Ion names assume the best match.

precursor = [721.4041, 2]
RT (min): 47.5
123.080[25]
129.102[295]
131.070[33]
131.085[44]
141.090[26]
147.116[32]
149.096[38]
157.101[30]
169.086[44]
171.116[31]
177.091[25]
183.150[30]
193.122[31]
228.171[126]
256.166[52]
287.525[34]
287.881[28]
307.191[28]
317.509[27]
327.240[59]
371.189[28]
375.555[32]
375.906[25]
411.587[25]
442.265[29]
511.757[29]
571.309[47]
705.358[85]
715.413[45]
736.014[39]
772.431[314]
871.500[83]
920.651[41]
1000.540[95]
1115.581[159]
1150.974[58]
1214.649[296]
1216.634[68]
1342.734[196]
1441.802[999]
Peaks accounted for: 715.41: y7; 772.43: y8; 871.50: y9; 1000.54: y10; 1115.58: y11; 1214.65: y12; 1342.73: y13; 228.17: b2; 327.24: b3; 442.27: b4; 571.31: b5; 1441.80: parent
Possible identities:
1. VKVDEVGGEALGRL 0.99
PTMs: none; Precursor error: +0.0 ppm; Matched intensity: 66%

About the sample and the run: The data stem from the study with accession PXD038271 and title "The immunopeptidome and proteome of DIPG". The sample analysed here came from Homo sapiens. Peptides analyzed as is, no protease digest.